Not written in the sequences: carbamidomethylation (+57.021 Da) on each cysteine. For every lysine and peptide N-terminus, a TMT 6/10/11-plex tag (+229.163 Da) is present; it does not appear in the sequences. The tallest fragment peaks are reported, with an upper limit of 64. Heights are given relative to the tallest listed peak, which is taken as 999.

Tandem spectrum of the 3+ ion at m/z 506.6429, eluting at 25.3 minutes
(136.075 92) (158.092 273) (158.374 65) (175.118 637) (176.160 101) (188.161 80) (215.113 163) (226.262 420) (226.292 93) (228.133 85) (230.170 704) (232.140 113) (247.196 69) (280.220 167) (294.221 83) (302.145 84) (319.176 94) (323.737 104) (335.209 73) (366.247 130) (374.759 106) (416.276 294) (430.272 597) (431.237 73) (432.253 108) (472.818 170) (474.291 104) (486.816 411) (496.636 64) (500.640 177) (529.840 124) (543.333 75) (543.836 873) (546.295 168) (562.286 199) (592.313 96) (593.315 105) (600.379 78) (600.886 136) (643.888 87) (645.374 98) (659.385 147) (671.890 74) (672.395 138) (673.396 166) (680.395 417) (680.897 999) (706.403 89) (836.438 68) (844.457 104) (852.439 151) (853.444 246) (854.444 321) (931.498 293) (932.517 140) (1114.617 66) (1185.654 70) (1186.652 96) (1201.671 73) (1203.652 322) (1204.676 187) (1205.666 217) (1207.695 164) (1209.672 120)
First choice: KSGQLNLSGR
Assignment confidence: high
Mods: only the fixed ones
Precursor mass error: -1.5 ppm
Explained intensity: 44%
Bond coverage: 9 of 9
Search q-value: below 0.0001
Organism: Homo sapiens
Measured neutral mass: 1516.907 Da
Peak annotations: 158.092 y1-17 | 175.118 y1 | 215.113 y2-17 | 230.170 tag ion | 232.140 y2 | 294.221 b1^2+ | 302.145 y3-17 | 319.176 y3 | 366.247 b3^2+ | 430.272 b4^2+ | 432.253 y4 | 486.816 b5^2+ | 500.640 parent-18^3+ | 543.836 b6^2+ | 546.295 y5 | 600.379 b7^2+ | 643.888 b8^2+ | 659.385 y6 | 672.395 b9^2+ | 844.457 y8 | 931.498 y9

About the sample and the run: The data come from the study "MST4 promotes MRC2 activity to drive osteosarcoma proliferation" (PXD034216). Material from Homo sapiens was analysed. Sample conditions: strain: SaOS-2; material: osteosarcoma cells; tmt mix: MST4 overexpression and empty vector control, three replicates each. Peptides were generated by digestion with trypsin. Mass spectrometer Orbitrap Fusion, fragmentation HCD.